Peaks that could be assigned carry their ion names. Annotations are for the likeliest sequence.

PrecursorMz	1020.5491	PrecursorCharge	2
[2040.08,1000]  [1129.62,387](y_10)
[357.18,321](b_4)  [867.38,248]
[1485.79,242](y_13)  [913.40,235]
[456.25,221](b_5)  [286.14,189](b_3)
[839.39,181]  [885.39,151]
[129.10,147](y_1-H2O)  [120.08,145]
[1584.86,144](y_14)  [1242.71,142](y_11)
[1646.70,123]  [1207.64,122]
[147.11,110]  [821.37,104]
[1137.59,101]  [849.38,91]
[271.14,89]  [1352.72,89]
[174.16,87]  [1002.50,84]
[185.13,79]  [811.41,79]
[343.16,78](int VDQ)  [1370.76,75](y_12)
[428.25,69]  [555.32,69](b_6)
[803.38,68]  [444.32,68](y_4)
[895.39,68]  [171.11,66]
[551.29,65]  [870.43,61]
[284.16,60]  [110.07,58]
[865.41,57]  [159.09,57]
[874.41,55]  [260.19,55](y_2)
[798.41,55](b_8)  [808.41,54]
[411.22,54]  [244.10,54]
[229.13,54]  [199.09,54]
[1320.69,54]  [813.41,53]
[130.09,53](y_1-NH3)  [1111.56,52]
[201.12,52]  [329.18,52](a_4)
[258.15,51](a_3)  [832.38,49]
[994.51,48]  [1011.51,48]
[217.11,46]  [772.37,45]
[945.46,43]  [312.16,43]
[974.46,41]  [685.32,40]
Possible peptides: {"GDLAVVDQISQNNLEALLK": "very strong, 99%"}
Mods: none | Precursor mass error: -3.1 ppm | Matched intensity: 33% | Cleavages seen: 9 of 18 | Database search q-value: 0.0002 | Order taken from the database: G1-L3, S10-E15, A16-L17, L18-K19

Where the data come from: Digestion of the proteins employed trypsin.